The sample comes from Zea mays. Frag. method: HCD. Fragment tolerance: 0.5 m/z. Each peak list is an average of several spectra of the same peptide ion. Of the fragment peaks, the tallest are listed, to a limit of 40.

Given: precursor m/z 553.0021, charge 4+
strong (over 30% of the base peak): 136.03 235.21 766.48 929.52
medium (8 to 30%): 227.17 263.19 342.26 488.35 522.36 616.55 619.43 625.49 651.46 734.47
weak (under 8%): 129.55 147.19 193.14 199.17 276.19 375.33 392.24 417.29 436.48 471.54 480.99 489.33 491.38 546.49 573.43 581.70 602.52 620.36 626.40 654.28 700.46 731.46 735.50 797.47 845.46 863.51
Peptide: GYSHKPEEYASPEDMANGVK - 99%
Formula: C95H141N25O34S
Monoisotopic mass: 2207.9793 Da
Bonds covered: 8 of 19
Peaks accounted for: 136.03 imm. Y | 734.47 y7 | 488.35 y5 | 625.49 b11^2+ | 616.55 b11-H2O^2+ | 619.43 y6 | 735.50 y7 isotope | 147.19 y1 | 489.33 y5 isotope | 193.14 a2 | 546.49 b9^2+ | 573.43 b5 | 480.99 y9^2+ | 845.46 y8-H2O | 863.51 y8